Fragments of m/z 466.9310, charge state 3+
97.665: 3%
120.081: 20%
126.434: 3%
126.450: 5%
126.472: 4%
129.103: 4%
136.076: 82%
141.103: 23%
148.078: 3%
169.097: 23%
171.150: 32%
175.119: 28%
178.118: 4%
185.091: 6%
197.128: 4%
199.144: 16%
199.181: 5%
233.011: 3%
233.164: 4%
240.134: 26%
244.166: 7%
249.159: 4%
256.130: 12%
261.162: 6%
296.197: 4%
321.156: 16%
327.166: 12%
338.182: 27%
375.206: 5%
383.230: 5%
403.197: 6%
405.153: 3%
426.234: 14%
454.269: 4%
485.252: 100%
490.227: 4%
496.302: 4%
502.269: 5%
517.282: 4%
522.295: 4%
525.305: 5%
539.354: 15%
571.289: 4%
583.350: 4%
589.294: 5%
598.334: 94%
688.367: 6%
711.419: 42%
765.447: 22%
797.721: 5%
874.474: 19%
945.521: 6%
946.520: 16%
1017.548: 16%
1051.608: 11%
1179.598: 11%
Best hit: VVSPAAYLLFYR (confidence 99%)
PTMs: none
Chemical formula: C69H103N15O16
Share of listed intensity explained: 75%
Bonds covered: 9 of 11
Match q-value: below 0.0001
Protein: ubiquitinyl hydrolase 1 (SMACR_01914, A0A8S8ZT38)
Position in protein: 942-953
Organism: Sordaria macrospora
Precursor neutral mass: 1397.771 Da
Order not fixed by the main ion series: S3-P4
Explained peaks: F immonium 120.081 | Y immonium 136.076 | internal PA-28 141.103 | internal PA 169.097 | a2 171.150 | y1 175.119 | internal SP 185.091 | b2 199.144 | internal LF-28 233.164 | internal PAA 240.134 | internal SPA 256.130 | internal LF 261.162 | y2-17 321.156 | internal SPAA 327.166 | y2 338.182 | b4 383.230 | internal PAAY 403.197 | b5 454.269 | y3 485.252 | b6 525.305 | y4 598.334 | b7 688.367 | y5 711.419 | y6 874.474 | y7 945.521

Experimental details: The sample is from Sordaria macrospora. Sample conditions: strain: R19027 (wild type); genotype: wild type; genome: PRJNA391581; material: mycelium; time: 7 days; medium: BMM liquid medium; method: trypsin digestion, pH 8. For digestion, trypsin was used.